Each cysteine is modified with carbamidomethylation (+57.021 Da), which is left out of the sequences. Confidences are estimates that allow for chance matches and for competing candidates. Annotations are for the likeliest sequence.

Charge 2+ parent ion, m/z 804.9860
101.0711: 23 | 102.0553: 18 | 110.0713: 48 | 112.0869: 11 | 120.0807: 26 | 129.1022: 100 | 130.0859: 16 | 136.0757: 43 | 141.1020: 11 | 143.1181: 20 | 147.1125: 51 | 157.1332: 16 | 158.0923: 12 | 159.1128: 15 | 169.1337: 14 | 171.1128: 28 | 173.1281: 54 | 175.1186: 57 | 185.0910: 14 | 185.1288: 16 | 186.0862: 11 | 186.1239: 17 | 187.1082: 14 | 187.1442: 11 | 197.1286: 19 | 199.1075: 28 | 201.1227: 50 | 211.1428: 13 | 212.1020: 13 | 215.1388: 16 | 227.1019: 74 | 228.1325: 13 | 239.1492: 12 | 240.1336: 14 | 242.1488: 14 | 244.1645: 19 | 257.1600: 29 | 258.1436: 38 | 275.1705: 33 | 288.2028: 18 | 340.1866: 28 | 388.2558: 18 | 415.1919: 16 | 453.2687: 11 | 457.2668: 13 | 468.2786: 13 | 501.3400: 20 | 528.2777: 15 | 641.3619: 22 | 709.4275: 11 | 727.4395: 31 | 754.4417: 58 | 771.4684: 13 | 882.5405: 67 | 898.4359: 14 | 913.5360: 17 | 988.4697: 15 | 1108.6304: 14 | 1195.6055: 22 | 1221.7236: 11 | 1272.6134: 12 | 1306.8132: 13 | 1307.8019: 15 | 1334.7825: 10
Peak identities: {"147.1125": "y1 +K", "275.1705": "y2 +Q", "388.2558": "y3 +L", "501.3400": "y4 +L", "727.4395": "y6 +PE", "415.1919": "b3 +REE", "528.2777": "b4 +L", "641.3619": "b5 +L", "754.4417": "b6 +I", "882.5405": "b7 +K", "1108.6304": "b9 +PE", "1221.7236": "b10 +L", "1334.7825": "b11 +L", "129.1022": "y1-H2O", "130.0859": "y1-NH3", "257.1600": "y2-H2O", "258.1436": "y2-NH3", "709.4275": "y6-H2O", "1306.8132": "y11-NH3", "340.1866": "int PEL", "453.2687": "int PELL", "468.2786": "int IKPE", "101.0711": "imm(Q)", "102.0553": "imm(E)", "112.0869": "imm(R-NH3)"}
Peptide call: REELLIKPELLQK (0.99)
Theoretical neutral mass: 1607.9610 Da | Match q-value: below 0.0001 | Protein match: Transcription termination factor Rho (rho, A0ABR4RBF0) | Species: Bordetella bronchiseptica | Observed mass: 1607.957 Da | Stretches of unproven order: R1-E3, P8-E9

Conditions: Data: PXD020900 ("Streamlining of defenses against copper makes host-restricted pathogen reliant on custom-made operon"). The sample was obtained from Bordetella bronchiseptica. The sample: material: cells; medium: Stainer-Scholte medium. Proteolysis was carried out with trypsin. The spectra were recorded on Q Exactive.